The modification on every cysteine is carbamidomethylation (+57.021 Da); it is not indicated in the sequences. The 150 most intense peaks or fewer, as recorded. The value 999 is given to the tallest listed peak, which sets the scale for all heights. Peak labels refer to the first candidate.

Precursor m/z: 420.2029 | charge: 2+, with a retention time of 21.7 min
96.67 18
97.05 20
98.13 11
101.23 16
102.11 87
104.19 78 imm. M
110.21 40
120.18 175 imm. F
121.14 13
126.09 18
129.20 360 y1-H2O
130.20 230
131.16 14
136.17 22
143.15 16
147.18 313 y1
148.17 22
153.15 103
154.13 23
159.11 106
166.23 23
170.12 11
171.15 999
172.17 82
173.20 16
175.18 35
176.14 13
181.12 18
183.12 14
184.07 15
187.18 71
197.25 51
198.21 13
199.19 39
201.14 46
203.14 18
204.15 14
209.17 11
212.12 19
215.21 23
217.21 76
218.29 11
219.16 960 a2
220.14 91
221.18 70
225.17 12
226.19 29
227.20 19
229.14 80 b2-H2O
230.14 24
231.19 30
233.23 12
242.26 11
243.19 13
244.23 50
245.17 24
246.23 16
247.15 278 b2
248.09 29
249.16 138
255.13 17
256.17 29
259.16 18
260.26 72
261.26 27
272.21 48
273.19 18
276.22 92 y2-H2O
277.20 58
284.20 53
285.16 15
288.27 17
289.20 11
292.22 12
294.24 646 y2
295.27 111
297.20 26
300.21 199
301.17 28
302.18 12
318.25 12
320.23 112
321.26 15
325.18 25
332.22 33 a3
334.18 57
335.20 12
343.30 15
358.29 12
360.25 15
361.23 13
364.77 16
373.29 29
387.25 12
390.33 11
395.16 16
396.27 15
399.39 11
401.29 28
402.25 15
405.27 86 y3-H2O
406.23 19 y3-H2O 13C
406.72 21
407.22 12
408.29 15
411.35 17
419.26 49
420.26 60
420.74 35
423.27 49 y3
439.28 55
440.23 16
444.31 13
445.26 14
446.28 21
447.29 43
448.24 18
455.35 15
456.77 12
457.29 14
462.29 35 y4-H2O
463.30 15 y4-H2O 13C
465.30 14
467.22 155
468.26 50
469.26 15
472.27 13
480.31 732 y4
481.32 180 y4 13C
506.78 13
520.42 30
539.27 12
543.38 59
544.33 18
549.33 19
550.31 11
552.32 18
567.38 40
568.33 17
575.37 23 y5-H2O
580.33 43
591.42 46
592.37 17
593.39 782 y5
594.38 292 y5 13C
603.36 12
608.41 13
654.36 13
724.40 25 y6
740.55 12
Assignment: DMIGEFK
P(correct): 0.99
Molecular formula: C37H58N8O12S
Error: +2.1 ppm
Explained intensity: 50%
Backbone bonds with an ion: 6 of 6
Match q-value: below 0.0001
Protein: Large ribosomal subunit protein uL10 (rpl10, A9A578)
Protein positions: 77-83
Measured neutral mass: 838.391 Da
Residues the ladder does not order: none

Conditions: The origin of the sample is Nitrosopumilus maritimus SCM1. The sample: strain: SCM1; material: whole cells; medium: trace metal clean medium with 1 mM ammonia. The proteins underwent trypsin digestion. Instrument of acquisition: Orbitrap Fusion. Expect fragment mass errors of up to 0.5 m/z.